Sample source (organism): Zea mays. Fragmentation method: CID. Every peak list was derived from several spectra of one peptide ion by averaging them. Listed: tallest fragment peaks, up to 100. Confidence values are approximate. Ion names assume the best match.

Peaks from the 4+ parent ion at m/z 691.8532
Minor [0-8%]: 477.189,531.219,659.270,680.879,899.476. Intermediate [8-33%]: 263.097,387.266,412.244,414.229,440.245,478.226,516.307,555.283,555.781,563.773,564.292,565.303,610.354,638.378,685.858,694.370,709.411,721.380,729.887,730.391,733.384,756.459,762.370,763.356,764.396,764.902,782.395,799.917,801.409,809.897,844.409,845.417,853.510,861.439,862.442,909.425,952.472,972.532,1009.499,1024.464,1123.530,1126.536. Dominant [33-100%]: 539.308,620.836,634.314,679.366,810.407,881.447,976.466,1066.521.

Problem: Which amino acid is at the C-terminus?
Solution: K, that is, lysine.

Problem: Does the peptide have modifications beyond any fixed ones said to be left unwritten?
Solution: Yes, this peptide carries carbamidomethylation on C14.

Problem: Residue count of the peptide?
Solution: A total of 25 residues.

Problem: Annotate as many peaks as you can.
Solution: b11+++ (414.229), y4+ (478.226), b10-H2O++ (555.283), b10-NH3++ (555.781), b10++ (564.292), b11++ (620.836), y6+ (634.314), b12-NH3++ (685.858), b12++ (694.370), b13-NH3++ (721.380), b13++ (729.887), b13++ 13C (730.391), y7+ (733.384), b7-H2O+ (782.395), b14++ (809.897), y8-NH3+ (844.409), b15++ (845.417), y8+ (861.439), y8+ 13C (862.442), b8+ (899.476), b17++ (952.472), y9+ (976.466)

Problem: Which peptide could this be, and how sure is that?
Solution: QLVHQGHVLDLFAC(cam)AVDQVGVAEMK
Chance of being right: 99%

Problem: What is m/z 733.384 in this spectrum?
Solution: The ion y7+ gives the peak at m/z 733.384; it corresponds to the last 7 residues (VGVAEMK), charge 1+.

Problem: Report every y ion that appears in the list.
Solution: y4, y6, y7, y8 and y9.